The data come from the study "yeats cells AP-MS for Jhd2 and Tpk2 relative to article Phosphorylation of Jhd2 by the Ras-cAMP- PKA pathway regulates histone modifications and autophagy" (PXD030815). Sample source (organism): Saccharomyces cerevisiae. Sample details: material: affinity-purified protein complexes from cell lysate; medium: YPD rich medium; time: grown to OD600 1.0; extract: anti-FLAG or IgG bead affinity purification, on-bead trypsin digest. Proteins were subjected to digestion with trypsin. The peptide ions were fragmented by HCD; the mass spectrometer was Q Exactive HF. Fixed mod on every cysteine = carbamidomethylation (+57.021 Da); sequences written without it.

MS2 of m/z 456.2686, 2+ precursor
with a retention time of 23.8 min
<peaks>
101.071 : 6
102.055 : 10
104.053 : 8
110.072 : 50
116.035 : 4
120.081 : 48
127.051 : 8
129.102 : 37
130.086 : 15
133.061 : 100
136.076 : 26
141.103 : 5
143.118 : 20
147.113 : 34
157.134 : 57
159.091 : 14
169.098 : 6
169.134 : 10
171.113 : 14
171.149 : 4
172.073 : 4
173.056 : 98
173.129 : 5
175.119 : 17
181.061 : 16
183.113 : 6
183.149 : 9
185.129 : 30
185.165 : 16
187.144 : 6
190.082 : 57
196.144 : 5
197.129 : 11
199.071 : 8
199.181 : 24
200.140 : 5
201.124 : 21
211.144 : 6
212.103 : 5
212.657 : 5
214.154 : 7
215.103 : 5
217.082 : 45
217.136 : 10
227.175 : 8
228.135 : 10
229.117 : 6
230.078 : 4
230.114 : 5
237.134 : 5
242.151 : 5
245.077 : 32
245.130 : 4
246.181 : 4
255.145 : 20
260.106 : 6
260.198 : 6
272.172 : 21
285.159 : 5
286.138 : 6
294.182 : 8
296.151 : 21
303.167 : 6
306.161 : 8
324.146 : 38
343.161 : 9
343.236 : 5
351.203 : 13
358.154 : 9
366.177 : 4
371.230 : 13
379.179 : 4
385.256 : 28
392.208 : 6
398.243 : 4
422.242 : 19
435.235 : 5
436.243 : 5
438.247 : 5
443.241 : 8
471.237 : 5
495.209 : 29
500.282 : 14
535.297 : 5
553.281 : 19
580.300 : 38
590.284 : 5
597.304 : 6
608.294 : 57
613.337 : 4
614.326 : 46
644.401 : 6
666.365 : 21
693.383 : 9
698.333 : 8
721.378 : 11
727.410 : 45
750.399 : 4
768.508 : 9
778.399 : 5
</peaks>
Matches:
- ALLNDLPR | 99%
Mods: none; Monoisotopic mass: 910.5236 Da; Explained intensity: 18%; Bond coverage: 6 of 7; From protein: cAMP-dependent protein kinase regulatory subunit (BCY1, P07278); Position in protein: 370-377; Protein's organism: Saccharomyces cerevisiae; Precursor neutral mass: 910.523 Da; Specificity: one end was not made by the enzyme; Stretches of unproven order: A1-L2
Labelled peaks:
mz,ion
157.134,a2
614.326,y5
727.410,y6
185.129,b2
385.256,y3
272.172,y2
255.145,y2-NH3
175.119,y1
500.282,y4
597.304,y5-NH3